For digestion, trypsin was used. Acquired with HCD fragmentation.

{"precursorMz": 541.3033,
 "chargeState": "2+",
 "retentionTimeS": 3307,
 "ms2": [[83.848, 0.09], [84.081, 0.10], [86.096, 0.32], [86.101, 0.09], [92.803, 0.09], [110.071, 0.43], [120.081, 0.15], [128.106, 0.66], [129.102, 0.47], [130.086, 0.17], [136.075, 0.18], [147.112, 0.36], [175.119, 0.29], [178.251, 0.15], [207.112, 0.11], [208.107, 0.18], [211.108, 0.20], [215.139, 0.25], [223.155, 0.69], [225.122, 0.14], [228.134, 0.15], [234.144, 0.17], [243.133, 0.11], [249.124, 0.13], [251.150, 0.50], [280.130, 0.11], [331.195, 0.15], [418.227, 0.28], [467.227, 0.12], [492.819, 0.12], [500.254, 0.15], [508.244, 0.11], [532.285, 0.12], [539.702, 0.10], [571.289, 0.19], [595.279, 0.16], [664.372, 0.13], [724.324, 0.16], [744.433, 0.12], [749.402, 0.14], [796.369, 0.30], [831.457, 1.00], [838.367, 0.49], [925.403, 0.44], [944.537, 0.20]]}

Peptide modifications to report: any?
No modification to report.

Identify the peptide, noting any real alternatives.
HISIVNPSSK 0.99

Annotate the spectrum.
831.457 is y8; 223.155 is a2; 251.150 is b2; 129.102 is y1-H2O; 110.071 is immonium H; 147.112 is y1; 86.096 is immonium L/I; 418.227 is y4; 944.537 is y9; 234.144 is y2; 130.086 is y1-NH3; 664.372 is b6; 744.433 is y7; 84.081 is immonium K-NH3

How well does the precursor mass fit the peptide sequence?
That is an error of -0.7 ppm, since the calculated m/z is 541.3037.